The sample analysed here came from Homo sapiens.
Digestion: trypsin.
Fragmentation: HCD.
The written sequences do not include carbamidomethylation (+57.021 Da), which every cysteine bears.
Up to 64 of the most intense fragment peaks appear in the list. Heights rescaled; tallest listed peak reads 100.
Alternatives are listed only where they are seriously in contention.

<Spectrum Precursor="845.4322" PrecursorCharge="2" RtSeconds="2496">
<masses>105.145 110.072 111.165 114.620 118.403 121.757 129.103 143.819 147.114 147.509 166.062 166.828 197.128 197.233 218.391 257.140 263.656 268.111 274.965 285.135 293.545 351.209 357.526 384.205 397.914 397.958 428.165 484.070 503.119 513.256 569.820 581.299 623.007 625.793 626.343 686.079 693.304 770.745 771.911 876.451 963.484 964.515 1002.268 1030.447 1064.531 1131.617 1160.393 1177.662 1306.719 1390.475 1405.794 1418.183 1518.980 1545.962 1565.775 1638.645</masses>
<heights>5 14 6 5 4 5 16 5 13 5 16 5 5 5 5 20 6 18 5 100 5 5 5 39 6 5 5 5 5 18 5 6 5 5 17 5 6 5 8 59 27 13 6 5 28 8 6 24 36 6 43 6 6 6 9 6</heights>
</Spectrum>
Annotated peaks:
285.135 → b2
876.451 → y8
384.205 → b3
1064.531 → y10
963.484 → y9
257.140 → a2
129.103 → y1-H2O
110.072 → immonium H
147.114 → y1
581.299 → y5
Top hit: FHVELTSPPTTEGFK
Confidence in the match: 0.99
Chemical formula: C78H116N18O24
Error: +5.2 ppm
Taxon: Homo sapiens
Neutral mass: 1688.850 Da